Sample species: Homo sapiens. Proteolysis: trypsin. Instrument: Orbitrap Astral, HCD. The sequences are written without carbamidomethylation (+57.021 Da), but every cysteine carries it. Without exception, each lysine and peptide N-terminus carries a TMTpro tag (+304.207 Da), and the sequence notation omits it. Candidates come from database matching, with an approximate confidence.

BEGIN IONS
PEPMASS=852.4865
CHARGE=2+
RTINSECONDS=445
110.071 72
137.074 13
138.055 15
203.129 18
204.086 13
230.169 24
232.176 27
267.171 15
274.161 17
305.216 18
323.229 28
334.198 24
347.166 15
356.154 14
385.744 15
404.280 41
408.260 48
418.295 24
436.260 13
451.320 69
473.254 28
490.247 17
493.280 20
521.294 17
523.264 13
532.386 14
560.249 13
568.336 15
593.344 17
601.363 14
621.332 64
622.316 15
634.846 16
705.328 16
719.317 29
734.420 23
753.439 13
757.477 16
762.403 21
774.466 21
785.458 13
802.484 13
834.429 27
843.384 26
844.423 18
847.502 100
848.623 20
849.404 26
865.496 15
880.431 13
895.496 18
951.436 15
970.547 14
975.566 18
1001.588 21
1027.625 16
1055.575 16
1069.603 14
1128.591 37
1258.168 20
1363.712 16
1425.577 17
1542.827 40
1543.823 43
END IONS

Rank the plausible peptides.
#1 MGQIIQYDK (0.99)

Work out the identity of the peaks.
451.320 = y1, 970.547 = y5, 436.260 = b1, 493.280 = b2, 621.332 = b3, 734.420 = b4, 847.502 = b5, 975.566 = b6, 408.260 = a1, 593.344 = a3, 305.216 = cleaved tag

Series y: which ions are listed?
y1 and y5.

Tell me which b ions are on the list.
b1, b2, b3, b4, b5 and b6.